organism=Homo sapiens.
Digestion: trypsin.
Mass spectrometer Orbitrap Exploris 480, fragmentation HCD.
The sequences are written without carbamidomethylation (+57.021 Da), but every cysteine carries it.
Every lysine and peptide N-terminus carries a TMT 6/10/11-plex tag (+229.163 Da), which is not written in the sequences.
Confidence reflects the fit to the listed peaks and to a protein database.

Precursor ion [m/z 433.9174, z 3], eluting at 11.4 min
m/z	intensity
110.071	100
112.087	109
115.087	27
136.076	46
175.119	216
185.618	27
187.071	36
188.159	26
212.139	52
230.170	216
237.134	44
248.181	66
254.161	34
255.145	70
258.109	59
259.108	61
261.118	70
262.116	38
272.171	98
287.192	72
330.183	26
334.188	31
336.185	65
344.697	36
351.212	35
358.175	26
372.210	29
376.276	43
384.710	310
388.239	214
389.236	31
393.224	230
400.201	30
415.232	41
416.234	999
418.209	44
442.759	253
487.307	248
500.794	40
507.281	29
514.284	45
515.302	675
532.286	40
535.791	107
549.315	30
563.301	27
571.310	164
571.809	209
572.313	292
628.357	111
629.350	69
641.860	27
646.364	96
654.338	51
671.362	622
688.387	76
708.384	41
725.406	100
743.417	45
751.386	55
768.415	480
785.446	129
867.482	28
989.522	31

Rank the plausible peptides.
GEVPPRYPR, probability 0.99

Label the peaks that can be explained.
y1 (175.119) | y2 (272.171) | y5 (688.387) | y5(2+) (344.697) | y6 (785.446) | y6(2+) (393.224) | y7(2+) (442.759) | y8(2+) (507.281) | b1 (287.192) | b2 (416.234) | b3 (515.302) | y2-H2O (254.161) | y2-NH3 (255.145) | y3-NH3 (418.209) | y5-NH3 (671.362) | y5-NH3(2+) (336.185) | y6-NH3 (768.415) | y6-NH3(2+) (384.710) | y7-NH3 (867.482) | a2 (388.239) | a3 (487.307) | PPR internal (351.212) | Imm-R-NH3 (112.087) | Imm-Y (136.076) | whole tag (230.170)

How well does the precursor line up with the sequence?
Computed m/z 433.9172, giving +0.4 ppm error.

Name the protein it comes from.
Hemopexin (HPX, P02790), residues 214 to 222.

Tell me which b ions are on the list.
b1, b2 and b3.

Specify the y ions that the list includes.
y1, y2, y5, y6, y7 and y8.